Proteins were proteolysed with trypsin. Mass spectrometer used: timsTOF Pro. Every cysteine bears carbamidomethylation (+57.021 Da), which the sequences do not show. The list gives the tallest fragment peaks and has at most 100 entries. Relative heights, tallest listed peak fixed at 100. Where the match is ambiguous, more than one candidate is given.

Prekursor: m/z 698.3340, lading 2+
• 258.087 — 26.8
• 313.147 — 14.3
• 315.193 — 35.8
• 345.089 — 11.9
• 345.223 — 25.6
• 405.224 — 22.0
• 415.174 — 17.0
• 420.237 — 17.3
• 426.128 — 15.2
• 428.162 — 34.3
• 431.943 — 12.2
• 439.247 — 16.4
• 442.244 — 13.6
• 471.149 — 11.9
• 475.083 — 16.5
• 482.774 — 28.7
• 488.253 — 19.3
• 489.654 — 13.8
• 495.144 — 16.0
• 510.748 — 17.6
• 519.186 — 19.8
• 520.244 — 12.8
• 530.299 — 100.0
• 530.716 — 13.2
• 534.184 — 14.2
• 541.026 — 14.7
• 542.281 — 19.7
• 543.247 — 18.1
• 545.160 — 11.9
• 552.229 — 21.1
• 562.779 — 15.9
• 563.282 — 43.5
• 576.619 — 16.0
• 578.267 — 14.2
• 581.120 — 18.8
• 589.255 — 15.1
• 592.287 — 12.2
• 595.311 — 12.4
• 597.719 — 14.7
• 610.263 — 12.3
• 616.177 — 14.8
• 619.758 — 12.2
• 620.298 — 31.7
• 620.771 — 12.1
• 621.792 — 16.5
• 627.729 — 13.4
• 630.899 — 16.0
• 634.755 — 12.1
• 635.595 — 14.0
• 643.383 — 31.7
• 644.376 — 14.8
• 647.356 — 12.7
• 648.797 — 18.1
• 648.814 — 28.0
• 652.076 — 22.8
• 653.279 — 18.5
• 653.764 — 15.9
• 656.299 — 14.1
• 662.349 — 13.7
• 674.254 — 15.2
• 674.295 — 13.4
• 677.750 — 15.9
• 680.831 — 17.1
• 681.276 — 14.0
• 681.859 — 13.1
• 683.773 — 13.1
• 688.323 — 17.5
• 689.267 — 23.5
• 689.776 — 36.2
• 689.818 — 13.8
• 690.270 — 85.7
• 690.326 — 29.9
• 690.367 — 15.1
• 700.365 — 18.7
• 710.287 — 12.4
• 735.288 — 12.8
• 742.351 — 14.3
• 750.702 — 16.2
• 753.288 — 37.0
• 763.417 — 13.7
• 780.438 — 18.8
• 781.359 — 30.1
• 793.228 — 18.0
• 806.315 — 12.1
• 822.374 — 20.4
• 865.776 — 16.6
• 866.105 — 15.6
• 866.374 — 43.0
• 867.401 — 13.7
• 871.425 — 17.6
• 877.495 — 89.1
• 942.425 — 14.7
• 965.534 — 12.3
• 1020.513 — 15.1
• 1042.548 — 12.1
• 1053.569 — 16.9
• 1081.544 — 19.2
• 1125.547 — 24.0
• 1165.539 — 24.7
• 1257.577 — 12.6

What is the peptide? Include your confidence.
#1 VGDCSPHIANIGR [99%]

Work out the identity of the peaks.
{"y3": 345.22, "y5": 530.30, "y6": 643.38, "y7": 780.44, "y8": 877.50, "y8++": 439.25, "y9++": 482.77, "y10++": 562.78, "y11++": 620.30, "y12++": 648.81, "b5": 519.19, "b7": 753.29, "b8": 866.37, "y4-NH3": 442.24, "y7-NH3": 763.42, "b7-H2O": 735.29, "precursor-NH3++": 689.82}

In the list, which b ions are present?
b5, b7 and b8.

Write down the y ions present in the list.
y3, y5, y6, y7, y8, y9, y10, y11 and y12.

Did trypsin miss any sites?
No site was missed.